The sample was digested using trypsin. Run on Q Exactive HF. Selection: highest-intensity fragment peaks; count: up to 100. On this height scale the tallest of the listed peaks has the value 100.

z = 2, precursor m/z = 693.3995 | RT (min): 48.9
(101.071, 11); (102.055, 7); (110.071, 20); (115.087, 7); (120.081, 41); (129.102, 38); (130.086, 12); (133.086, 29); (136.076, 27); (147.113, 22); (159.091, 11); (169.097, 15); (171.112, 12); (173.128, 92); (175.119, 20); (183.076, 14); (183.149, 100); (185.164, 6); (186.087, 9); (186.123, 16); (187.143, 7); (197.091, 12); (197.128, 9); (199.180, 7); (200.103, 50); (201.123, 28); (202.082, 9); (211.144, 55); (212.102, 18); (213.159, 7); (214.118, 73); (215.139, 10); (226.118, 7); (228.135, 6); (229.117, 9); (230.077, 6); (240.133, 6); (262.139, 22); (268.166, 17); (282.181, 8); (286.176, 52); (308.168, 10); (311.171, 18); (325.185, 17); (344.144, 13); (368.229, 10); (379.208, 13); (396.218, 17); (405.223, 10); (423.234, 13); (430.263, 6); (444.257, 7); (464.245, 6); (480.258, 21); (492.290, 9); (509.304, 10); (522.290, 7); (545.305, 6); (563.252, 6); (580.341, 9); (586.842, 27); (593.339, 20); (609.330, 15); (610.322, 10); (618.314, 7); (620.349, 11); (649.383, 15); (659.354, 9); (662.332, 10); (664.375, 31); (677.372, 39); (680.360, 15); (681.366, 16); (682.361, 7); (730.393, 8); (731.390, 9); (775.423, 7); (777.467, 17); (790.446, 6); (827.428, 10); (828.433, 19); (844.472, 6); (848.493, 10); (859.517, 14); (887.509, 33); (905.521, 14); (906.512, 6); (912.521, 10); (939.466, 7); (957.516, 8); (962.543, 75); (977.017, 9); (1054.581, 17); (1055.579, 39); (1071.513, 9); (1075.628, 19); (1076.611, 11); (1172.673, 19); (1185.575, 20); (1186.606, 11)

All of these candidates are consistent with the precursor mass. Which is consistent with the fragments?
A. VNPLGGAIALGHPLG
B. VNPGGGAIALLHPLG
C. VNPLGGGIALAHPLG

A
Matched b and y ions stand at 15 for A, 7 for B and 10 for C.

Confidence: 0.99
Explained peaks: {"110.071": "immonium H", "171.112": "y2-H2O", "186.087": "int. GGA", "186.123": "a2", "197.091": "b2-NH3", "214.118": "b2", "228.135": "int. LGG", "268.166": "y3-H2O", "286.176": "y3", "311.171": "b3", "325.185": "int. NPL", "379.208": "int. ALGH", "405.223": "y4-H2O", "423.234": "y4", "464.245": "b5-NH3", "480.258": "y5", "509.304": "int. PLGGAI", "586.842": "y13^2+", "593.339": "y6", "609.330": "b7", "664.375": "y7", "777.467": "y8", "848.493": "y9", "905.521": "y10", "962.543": "y11", "1075.628": "y12", "1172.673": "y13"}